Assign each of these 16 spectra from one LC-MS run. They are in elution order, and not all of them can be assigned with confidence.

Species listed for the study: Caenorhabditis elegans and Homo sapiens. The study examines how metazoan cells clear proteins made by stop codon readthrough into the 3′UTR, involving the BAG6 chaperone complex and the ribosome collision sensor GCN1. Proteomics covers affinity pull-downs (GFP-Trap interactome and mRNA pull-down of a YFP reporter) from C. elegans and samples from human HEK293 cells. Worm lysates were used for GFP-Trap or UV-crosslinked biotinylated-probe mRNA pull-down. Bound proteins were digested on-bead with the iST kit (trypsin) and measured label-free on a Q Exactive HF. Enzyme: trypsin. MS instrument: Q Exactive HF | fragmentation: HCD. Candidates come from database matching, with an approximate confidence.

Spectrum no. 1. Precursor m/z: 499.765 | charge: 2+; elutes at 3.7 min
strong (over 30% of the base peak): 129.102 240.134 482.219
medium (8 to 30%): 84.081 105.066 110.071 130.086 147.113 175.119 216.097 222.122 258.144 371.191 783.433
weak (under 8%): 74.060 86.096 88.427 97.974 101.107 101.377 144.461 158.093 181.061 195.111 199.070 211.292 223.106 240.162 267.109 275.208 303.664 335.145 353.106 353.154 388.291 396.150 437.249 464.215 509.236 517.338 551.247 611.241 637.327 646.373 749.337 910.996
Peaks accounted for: 147.113 y1 +K | 275.208 y2 +K | 388.291 y3 +L | 517.338 y4 +E | 646.373 y5 +E | 783.433 y6 +H | 216.097 b2 +SQ | 353.154 b3 +H | 611.241 b5 +EE | 129.102 y1-H2O | 130.086 y1-NH3 | 199.070 b2-NH3 | 335.145 b3-H2O | 396.150 internal HEE | 509.236 internal HEEL | 84.081 imm. K-NH3 | 86.096 imm. L/I | 101.107 imm. K | 110.071 imm. H
Assignment: SQHEELKK
Probability correct: 0.99
Could also be: n/a
Formula: C42H71N13O15
Intensity explained: 52%
Bond coverage: 6 of 7
Protein match: Golgi integral membrane protein 4 (GOLIM4, O00461)

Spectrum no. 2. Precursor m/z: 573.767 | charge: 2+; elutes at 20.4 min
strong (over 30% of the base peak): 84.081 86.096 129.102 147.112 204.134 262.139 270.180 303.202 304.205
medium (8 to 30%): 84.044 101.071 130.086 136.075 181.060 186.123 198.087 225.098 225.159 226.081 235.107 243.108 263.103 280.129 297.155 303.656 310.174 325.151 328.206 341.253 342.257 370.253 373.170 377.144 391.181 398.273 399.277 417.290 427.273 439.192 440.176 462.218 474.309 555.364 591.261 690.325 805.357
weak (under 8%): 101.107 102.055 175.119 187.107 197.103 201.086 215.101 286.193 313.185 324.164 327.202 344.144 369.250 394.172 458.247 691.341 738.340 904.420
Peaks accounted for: 147.112 y1 +K | 262.139 y2 +D | 391.181 y3 +E | 462.218 y4 +A | 591.261 y5 +E | 690.325 y6 +V | 805.357 y7 +D | 904.420 y8 +V | 243.108 b2 +QN | 129.102 y1-H2O | 130.086 y1-NH3 | 373.170 y3-H2O | 394.172 y7-H2O^2+ | 225.098 b2-H2O | 226.081 b2-NH3 | 324.164 b3-H2O | 325.151 b3-NH3 | 439.192 b4-H2O | 440.176 b4-NH3 | 738.340 b7-H2O | 101.071 a1 | 344.144 internal DVE | 84.044 imm. E-H2O | 84.081 imm. K-NH3 | 101.107 imm. K | 102.055 imm. E
Assignment: QNVDVEAEDK
Probability correct: 0.99
Could also be: n/a
Formula: C46H75N13O21
Intensity explained: 37%
Bond coverage: 8 of 9
Protein match: E3 ubiquitin-protein ligase MIB1 (MIB1, Q86YT6)

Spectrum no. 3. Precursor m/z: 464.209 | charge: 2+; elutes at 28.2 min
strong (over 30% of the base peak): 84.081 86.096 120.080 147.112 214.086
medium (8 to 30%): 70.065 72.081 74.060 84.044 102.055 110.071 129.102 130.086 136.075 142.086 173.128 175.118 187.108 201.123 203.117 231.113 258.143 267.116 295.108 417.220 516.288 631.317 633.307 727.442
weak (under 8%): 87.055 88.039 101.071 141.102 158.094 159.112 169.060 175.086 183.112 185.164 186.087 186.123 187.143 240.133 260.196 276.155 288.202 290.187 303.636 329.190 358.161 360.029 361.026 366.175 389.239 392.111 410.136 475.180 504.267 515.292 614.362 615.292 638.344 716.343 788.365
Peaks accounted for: 147.112 y1 +K | 276.155 y2 +E | 389.239 y3 +I | 504.267 y4 +D | 633.307 y5 +E | 295.108 b2 +FM[Oxidation] | 129.102 y1-H2O | 130.086 y1-NH3 | 258.143 y2-H2O | 615.292 y5-H2O | 716.343 y6-CH4SO | 231.113 b2-CH4SO | 475.180 b4-CH4SO | 267.116 a2 | 358.161 internal EDI | 392.111 internal M[Oxidation]ED | 84.044 imm. E-H2O | 84.081 imm. K-NH3 | 86.096 imm. L/I | 88.039 imm. D | 102.055 imm. E | 120.080 imm. F
Assignment: FM[Oxidation]EDIEK
Probability correct: 0.99
Could also be: n/a
Formula: C40H62N8O15S
Intensity explained: 50%
Bond coverage: 5 of 6
Protein match: Endoribonuclease Dicer (DICER1, Q9UPY3)

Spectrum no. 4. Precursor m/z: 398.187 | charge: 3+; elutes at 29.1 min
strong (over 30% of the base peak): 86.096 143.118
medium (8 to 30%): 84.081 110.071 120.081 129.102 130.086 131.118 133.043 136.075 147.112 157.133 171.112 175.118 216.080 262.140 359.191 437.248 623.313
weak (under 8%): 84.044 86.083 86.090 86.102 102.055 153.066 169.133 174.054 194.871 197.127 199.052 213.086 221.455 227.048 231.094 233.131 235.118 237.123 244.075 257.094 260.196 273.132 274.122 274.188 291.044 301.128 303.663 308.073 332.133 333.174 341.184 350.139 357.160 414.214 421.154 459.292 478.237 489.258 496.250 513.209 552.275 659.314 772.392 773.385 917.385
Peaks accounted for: 147.112 y1 +K | 262.140 y2 +D | 359.191 y3 +P | 496.250 y4 +H | 659.314 y5 +Y | 772.392 y6 +L | 274.122 b2 +LC[Carbamidomethyl] | 421.154 b3 +M[Oxidation] | 129.102 y1-H2O | 130.086 y1-NH3 | 341.184 y3-H2O | 478.237 y4-H2O | 357.160 b3-CH4SO | 213.086 internal PD | 235.118 internal HP | 273.132 internal YH-CO | 301.128 internal YH | 308.073 internal C[Carbamidomethyl]M[Oxidation] | 414.214 internal LYH | 513.209 internal YHPD | 84.081 imm. K-NH3 | 86.096 imm. L/I | 110.071 imm. H | 133.043 imm. C(cam) | 136.075 imm. Y
Assignment: LC[Carbamidomethyl]M[Oxidation]LYHPDK
Probability correct: 0.99
Could also be: n/a
Formula: C52H81N13O15S2
Intensity explained: 57%
Bond coverage: 7 of 8
Protein match: DnaJ homolog subfamily C member 11 (DNAJC11, Q9NVH1)

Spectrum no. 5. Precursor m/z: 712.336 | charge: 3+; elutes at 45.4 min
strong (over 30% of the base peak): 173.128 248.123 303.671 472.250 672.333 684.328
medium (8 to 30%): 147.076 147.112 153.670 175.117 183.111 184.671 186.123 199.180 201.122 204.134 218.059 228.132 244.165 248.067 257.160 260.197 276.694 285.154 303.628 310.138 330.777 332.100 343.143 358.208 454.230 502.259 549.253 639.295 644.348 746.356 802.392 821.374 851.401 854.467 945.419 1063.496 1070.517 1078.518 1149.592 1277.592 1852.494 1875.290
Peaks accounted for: 147.112 y1 +K | 204.134 y2 +G | 358.208 y4 +PG | 472.250 y6 +GG | 684.328 y8 +PD | 1063.496 y11 +NQH | 1277.592 y13 +DV | 639.295 y13^2+ | 802.392 y16^2+ +INV | 201.122 b2 +IS | 186.123 y2-H2O | 183.111 b2-H2O | 343.143 b3-H2O | 173.128 a2 | 218.059 internal C[Carbamidomethyl]G | 228.132 internal IN | 248.067 internal SC[Carbamidomethyl] | 285.154 internal GIN | 332.100 internal C[Carbamidomethyl]GGG
Assignment: ISC[Carbamidomethyl]GGGINVDVNQHPDGGPGGK
Probability correct: 0.90
Could also be: n/a
Formula: C87H139N29O32S
Intensity explained: 49%
Bond coverage: 9 of 21
Protein match: Zinc finger protein 503 (ZNF503, Q96F45)

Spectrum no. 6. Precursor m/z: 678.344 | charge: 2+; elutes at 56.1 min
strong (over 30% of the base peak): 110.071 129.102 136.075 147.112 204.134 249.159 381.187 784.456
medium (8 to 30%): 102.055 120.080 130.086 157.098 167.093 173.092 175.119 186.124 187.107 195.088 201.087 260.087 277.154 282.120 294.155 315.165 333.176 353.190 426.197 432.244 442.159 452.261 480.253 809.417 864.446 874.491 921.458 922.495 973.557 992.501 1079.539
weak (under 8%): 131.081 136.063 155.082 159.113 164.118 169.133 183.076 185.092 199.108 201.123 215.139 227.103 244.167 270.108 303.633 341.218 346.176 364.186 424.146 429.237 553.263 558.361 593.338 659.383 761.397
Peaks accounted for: 147.112 y1 +K | 553.263 y4 +QYD | 864.446 y7 +PTL | 921.458 y8 +G | 992.501 y9 +A | 1079.539 y10 +S | 277.154 b2 +YL | 364.186 b3 +S | 129.102 y1-H2O | 130.086 y1-NH3 | 346.176 b3-H2O | 249.159 a2 | 136.075 imm. Y
Assignment: YLSAGPTLQYDK
Probability correct: 0.99
Could also be: n/a
Formula: C62H94N14O20
Intensity explained: 36%
Bond coverage: 6 of 11
Protein match: Vang-like protein 1 (VANGL1, Q8TAA9)

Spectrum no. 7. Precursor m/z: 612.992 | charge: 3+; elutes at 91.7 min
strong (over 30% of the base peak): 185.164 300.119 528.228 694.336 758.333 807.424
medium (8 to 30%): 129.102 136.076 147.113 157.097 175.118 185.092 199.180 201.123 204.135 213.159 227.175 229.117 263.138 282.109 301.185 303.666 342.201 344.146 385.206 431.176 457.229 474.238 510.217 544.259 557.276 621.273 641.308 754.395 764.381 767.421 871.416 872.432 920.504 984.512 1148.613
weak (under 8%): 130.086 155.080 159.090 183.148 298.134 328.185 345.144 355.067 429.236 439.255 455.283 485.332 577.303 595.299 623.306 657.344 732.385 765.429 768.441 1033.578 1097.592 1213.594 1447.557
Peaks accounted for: 175.118 y1 +R | 474.238 y4 +NNA | 621.273 y5 +M[Oxidation] | 758.333 y6 +H | 871.416 y7 +L | 984.512 y8 +L | 1097.592 y9 +L | 764.381 y13^2+ | 213.159 b2 +VL | 557.276 y5-CH4SO | 694.336 y6-CH4SO | 920.504 y8-CH4SO | 1148.613 y10-CH4SO | 732.385 y13-CH4SO^2+ | 185.164 a2 | 282.109 internal PSD-H2O | 300.119 internal PSD | 342.201 internal LDL | 344.146 internal DLD | 431.176 internal SDLD | 455.283 internal LDLL | 457.229 internal DLDL | 528.228 internal PSDLD | 641.308 internal PSDLDL
Assignment: VLPSDLDLLLHM[Oxidation]NNAR
Probability correct: 0.99
Could also be: n/a
Formula: C79H133N23O25S
Intensity explained: 58%
Bond coverage: 9 of 15
Protein match: Protein THEM6 (THEM6, Q8WUY1)

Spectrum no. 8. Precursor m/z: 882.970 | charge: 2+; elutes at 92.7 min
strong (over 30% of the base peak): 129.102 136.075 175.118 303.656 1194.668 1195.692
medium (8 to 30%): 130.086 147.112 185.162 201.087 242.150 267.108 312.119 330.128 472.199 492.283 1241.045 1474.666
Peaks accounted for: none
Assignment: no reliable match

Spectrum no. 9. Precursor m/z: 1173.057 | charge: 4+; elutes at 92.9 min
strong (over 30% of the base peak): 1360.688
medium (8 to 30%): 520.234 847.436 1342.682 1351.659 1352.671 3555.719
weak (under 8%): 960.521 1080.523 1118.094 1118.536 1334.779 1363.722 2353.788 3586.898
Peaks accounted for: none
Assignment: not identified

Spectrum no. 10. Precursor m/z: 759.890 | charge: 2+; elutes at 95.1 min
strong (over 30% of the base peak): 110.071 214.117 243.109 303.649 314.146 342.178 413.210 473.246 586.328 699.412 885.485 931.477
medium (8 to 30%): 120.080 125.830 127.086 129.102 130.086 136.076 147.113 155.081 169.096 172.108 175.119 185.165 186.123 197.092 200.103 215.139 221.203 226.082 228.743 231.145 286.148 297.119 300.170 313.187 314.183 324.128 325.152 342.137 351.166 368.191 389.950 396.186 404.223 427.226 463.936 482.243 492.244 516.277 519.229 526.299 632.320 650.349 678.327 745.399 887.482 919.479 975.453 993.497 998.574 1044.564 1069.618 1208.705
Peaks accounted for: none
Assignment: no confident match

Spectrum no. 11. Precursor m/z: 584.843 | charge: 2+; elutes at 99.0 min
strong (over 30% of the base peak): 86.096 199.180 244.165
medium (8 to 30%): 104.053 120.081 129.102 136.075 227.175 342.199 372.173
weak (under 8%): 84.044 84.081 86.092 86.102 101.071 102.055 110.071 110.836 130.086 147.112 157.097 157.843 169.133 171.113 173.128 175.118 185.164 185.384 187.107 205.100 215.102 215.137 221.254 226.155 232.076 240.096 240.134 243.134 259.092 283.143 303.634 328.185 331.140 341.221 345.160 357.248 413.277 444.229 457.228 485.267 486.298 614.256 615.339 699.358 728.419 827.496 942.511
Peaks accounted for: 147.112 y1 +K | 244.165 y2 +P | 357.248 y3 +I | 486.298 y4 +E | 615.339 y5 +E | 728.419 y6 +L | 827.496 y7 +V | 942.511 y8 +D | 227.175 b2 +IL | 342.199 b3 +D | 129.102 y1-H2O | 130.086 y1-NH3 | 226.155 y2-H2O | 199.180 a2 | 187.107 internal DV-CO | 215.102 internal DV | 215.137 internal LE-CO | 243.134 internal LE | 259.092 internal EE | 328.185 internal LDV | 372.173 internal LEE | 457.228 internal DVLE | 84.044 imm. E-H2O | 84.081 imm. K-NH3 | 86.096 imm. L/I | 102.055 imm. E
Assignment: ILDVLEEIPK
Probability correct: 0.99
Could also be: n/a
Formula: C54H93N11O17
Intensity explained: 72%
Bond coverage: 8 of 9
Protein match: NADH dehydrogenase [ubiquinone] 1 alpha subcomplex subunit 5 (NDUFA5, Q16718)

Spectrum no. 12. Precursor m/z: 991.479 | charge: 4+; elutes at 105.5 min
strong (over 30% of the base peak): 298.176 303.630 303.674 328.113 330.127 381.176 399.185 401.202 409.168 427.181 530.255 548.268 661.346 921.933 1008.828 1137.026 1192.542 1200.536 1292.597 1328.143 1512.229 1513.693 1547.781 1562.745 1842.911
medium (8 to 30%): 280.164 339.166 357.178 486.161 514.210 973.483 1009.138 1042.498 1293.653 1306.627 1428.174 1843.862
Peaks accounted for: 921.933 y16^2+ | 1200.536 y21^2+ | 1292.597 y23^2+ +AL | 1328.143 y24^2+ +A | 1428.174 y26^2+ +SL | 1512.229 y28^2+ +PA | 1562.745 y29^2+ +T | 328.113 b3 +[Gln->pyro-Glu]-QDT | 427.181 b4 +V | 514.210 b5 +S | 409.168 b4-H2O | 399.185 a4 | 280.164 internal PVT-H2O | 298.176 internal PVT
Assignment: [Gln->pyro-Glu]-QDTVSEPVTPASLAALQSDVQPVGHDYVEEVRNDEGK
Probability correct: 0.90
Could also be: n/a
Formula: C169H264N46O64
Intensity explained: 45%
Bond coverage: 10 of 36
Protein match: Zinc finger RNA-binding protein (ZFR, Q96KR1)

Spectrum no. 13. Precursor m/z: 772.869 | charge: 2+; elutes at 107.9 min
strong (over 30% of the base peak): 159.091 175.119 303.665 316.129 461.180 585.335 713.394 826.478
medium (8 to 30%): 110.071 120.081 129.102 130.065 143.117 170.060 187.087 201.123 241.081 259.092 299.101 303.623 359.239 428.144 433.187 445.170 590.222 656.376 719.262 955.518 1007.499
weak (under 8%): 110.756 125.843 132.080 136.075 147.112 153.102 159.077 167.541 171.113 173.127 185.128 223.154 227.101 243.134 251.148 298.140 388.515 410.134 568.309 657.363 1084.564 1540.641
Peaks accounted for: 175.119 y1 +R | 359.239 y3 +AL | 585.335 y5 +PE | 656.376 y6 +A | 713.394 y7 +G | 826.478 y8 +L | 955.518 y9 +E | 1084.564 y10 +E | 461.180 b3 +[Gln->pyro-Glu]-QYW | 590.222 b4 +E | 719.262 b5 +E | 568.309 y5-NH3 | 433.187 a3 | 143.117 internal LG-CO | 171.113 internal LG | 185.128 internal AL | 227.101 internal PE | 241.081 internal EE-H2O | 243.134 internal EL | 259.092 internal EE | 298.140 internal APE | 316.129 internal WE | 445.170 internal WEE | 136.075 imm. Y | 159.091 imm. W
Assignment: [Gln->pyro-Glu]-QYWEELGAPEALR
Probability correct: 0.99
Could also be: n/a
Formula: C71H101N17O22
Intensity explained: 70%
Bond coverage: 8 of 12
Protein match: DNA-directed RNA polymerase, mitochondrial (POLRMT, O00411)

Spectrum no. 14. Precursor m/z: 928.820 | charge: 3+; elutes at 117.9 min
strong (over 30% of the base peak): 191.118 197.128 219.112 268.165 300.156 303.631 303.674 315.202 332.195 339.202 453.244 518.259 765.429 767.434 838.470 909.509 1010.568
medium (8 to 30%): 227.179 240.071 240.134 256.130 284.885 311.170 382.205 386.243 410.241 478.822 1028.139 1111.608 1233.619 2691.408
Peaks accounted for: none
Assignment: unidentified

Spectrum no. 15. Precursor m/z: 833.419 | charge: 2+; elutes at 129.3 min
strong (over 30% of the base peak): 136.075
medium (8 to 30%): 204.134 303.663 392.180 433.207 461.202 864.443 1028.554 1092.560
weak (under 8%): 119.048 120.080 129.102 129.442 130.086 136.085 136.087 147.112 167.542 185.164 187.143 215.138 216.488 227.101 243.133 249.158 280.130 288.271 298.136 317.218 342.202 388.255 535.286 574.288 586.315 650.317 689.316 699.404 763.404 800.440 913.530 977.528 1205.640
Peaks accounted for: 147.112 y1 +K | 204.134 y2 +G | 317.218 y3 +L | 388.255 y4 +A | 535.286 y5 +M[Oxidation] | 650.317 y6 +D | 763.404 y7 +L | 864.443 y8 +T | 977.528 y9 +L | 1092.560 y10 +D | 1205.640 y11 +L | 298.136 b3 +[Gln->pyro-Glu]-QSV | 461.202 b4 +Y | 574.288 b5 +L | 689.316 b6 +D | 129.102 y1-H2O | 130.086 y1-NH3 | 586.315 y6-CH4SO | 699.404 y7-CH4SO | 913.530 y9-CH4SO | 1028.554 y10-CH4SO | 280.130 b3-H2O | 433.207 a4 | 187.143 internal LT-CO | 215.138 internal LT | 342.202 internal LDL | 392.180 internal YLD | 136.075 imm. Y
Assignment: [Gln->pyro-Glu]-QSVYLDLTLDM[Oxidation]ALGK
Probability correct: 0.99
Could also be: n/a
Formula: C74H120N16O25S
Intensity explained: 82%
Bond coverage: 12 of 14
Protein match: Large ribosomal subunit protein uL1m (MRPL1, Q9BYD6)

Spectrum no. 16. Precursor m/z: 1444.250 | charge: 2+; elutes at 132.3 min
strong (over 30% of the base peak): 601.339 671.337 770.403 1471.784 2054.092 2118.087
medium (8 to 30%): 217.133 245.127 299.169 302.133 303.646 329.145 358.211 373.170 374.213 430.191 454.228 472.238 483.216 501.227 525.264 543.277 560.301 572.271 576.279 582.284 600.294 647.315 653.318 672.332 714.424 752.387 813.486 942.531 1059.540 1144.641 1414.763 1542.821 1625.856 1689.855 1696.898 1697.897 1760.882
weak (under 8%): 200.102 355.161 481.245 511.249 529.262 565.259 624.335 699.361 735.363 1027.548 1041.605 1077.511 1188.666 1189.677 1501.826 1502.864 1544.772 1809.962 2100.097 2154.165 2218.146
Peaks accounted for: 374.213 y4 | 601.339 y7 +GGL | 714.424 y8 +I | 813.486 y9 +V | 942.531 y10 +E | 1041.605 y11 +V | 1188.666 y12 +F | 1414.763 y14 +PE | 1471.784 y15 +G | 1542.821 y16 +A | 1689.855 y17 +M[Oxidation] | 1760.882 y18 +A | 2118.087 y21 +PFL | 1059.540 y21^2+ | 472.238 b5 | 543.277 b6 +A | 671.337 b7 +Q | 770.403 b8 +V | 1625.856 y17-CH4SO | 1696.898 y18-CH4SO | 2054.092 y21-CH4SO | 2100.097 y21-H2O | 1027.548 y21-CH4SO^2+ | 454.228 b5-H2O | 525.264 b6-H2O | 653.318 b7-H2O | 752.387 b8-H2O | 200.102 internal AQ | 217.133 internal PF-CO | 245.127 internal PF | 299.169 internal AQV | 302.133 internal ATE | 329.145 internal EAQ | 355.161 internal AGPE | 358.211 internal PFL | 373.170 internal ATEA | 430.191 internal TEAQ | 576.279 internal PFLAM[Oxidation] | 647.315 internal PFLAM[Oxidation]A | 1189.677 y12 isotope | 1697.897 y18-CH4SO isotope
Assignment: AVATEAQVPFLAM[Oxidation]AGPEFVEVIGGLGAAR
Probability correct: 0.99
Could also be: n/a
Formula: C130H207N33O39S
Intensity explained: 80%
Bond coverage: 16 of 28
Protein match: Mitochondrial inner membrane m-AAA protease component paraplegin (SPG7, Q9UQ90)